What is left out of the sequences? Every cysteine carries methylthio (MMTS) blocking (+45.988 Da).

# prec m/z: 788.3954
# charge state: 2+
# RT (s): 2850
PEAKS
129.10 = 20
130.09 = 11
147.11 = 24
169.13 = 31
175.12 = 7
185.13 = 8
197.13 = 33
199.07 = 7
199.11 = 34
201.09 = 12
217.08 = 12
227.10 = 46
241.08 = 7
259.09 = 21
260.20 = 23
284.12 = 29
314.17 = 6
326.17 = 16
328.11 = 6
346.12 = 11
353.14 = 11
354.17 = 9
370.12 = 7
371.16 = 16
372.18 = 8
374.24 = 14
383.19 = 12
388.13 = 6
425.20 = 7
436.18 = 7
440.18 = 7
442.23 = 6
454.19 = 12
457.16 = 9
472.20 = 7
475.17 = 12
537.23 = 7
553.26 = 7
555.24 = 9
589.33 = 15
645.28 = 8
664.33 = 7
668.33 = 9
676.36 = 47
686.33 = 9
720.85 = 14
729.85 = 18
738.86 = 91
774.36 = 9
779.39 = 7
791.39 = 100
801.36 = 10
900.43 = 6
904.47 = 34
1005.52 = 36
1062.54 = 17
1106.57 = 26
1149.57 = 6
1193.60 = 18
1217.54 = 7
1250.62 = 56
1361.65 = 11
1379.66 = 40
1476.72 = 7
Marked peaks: y1 +K 147.11 | y2 +L 260.20 | y3 +N 374.24 | y5 +SQ 589.33 | y6 +S 676.36 | y7 +N[Deamidated] 791.39 | y8 +L 904.47 | y9 +T 1005.52 | y10 +T 1106.57 | y11 +S 1193.60 | y12 +G 1250.62 | y13 +E 1379.66 | y14 +P 1476.72 | y14++ 738.86 | b2 +VP 197.13 | b3 +E 326.17 | b4 +G 383.19 | b9 900.43 | y1-H2O 129.10 | y1-NH3 130.09 | y7-NH3 774.36 | y13-H2O 1361.65 | y14-H2O++ 729.85 | b6-H2O 553.26 | a2 169.13 | precursor-H2O++ 779.39 | int. PE-CO 199.11 | int. PE 227.10 | int. PEG 284.12 | int. PEGS 371.16 | int. PEGST 472.20
Potential peptides:
  VPEGSTTLN[Deamidated]SSQNLK, high
Theoretical neutral mass: 1574.7788 Da
Intensity explained: 74%
Backbone bonds with an ion: 13 of 14
Protein's organism: Marchantia polymorpha
Measured neutral mass: 1574.776 Da
Order taken from the database: S11-Q12

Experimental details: The sample comes from Marchantia polymorpha. Digestion: trypsin. Instrument used: Orbitrap Exploris 480. Fragmentation used: HCD.